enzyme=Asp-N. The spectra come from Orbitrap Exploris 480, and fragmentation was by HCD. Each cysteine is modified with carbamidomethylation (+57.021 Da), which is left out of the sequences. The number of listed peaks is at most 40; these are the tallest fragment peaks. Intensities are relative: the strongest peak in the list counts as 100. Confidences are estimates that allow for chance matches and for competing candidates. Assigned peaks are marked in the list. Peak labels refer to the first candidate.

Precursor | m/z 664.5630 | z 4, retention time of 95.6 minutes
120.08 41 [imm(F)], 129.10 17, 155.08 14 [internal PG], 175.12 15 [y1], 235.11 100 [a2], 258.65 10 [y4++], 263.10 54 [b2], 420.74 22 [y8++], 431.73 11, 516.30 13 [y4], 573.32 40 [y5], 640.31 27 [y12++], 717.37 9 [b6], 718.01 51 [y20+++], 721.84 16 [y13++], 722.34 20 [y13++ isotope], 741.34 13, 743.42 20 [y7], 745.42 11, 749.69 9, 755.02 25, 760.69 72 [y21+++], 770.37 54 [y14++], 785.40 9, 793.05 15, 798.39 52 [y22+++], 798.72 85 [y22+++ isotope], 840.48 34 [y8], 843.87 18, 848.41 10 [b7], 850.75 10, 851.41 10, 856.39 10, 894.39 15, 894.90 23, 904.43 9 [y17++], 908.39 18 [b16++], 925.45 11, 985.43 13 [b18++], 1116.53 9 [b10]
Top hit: DFLQGRMPGNPYSSNEPGIGPLMR + a sodium ion in place of a proton (+21.982 Da) (site open) (90%)